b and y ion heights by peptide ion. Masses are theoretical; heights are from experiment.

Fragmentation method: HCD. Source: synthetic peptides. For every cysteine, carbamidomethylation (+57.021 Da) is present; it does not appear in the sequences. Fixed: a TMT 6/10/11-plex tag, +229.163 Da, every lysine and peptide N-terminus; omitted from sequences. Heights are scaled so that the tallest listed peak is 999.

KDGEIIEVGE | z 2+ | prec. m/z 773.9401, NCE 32
148.060;30 y1
205.082;70 y2
304.150;30 y3
501.305;340 b5^2+
557.847;340 b6^2+
587.428;10 b1
622.369;999 b7^2+
671.903;210 b8^2+
700.414;70 b9^2+
702.455;30 b2
888.519;40 b4
1001.603;40 b5
1114.687;30 b6
1243.730;30 b7

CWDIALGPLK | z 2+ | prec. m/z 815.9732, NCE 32
376.276;999 y1
390.201;230 b1
489.360;220 y2
576.280;70 b2
586.413;330 y3
643.434;589 y4
691.307;739 b3
756.518;300 y5
804.391;320 b4
827.555;340 y6
875.428;450 b5
940.639;380 y7
988.512;320 b6
1045.534;240 b7
1055.666;110 y8
1241.745;130 y9

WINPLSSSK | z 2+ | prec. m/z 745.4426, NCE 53
376.276;190 y1
416.250;999 b1
463.308;130 y2
529.334;160 b2
550.340;80 y3
637.372;100 y4
643.377;140 b3
740.429;20 b4
750.456;20 y5
847.509;30 y6

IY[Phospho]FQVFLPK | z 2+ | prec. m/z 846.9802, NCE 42
343.254;300 b1
376.276;200 y1
473.328;999 y2
586.284;190 b2
586.413;100 y3
733.352;110 b3
733.481;60 y4
832.549;20 y5
861.411;300 b4
960.479;140 b5
1107.548;100 b6
1220.632;20 b7

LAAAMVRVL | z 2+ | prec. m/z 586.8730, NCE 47
132.102;40 y1
231.170;180 y2
343.254;350 b1
387.271;80 y3
414.291;330 b2
471.791;50 b7^2+
485.328;539 b3
486.340;170 y4
556.366;999 b4
617.380;30 y5
687.406;390 b5
688.417;190 y6
759.455;50 y7
786.474;90 b6
830.492;110 y8

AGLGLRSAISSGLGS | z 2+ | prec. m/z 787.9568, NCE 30
163.071;40 y2
276.155;70 y3
301.207;490 b1
333.177;70 y4
358.229;80 b2
420.209;30 y5
442.779;60 b7^2+
471.313;190 b3
478.298;70 b8^2+
507.241;100 y6
528.334;40 b4
534.840;160 b9^2+
578.356;100 b10^2+
620.325;80 y7
621.872;220 b11^2+
641.418;70 b5
650.383;410 b12^2+
706.925;999 b13^2+
735.435;969 b14^2+
797.519;100 b6
1047.579;50 y11
1068.673;60 b9
1104.601;140 y12
1155.705;40 b10
1274.706;220 y14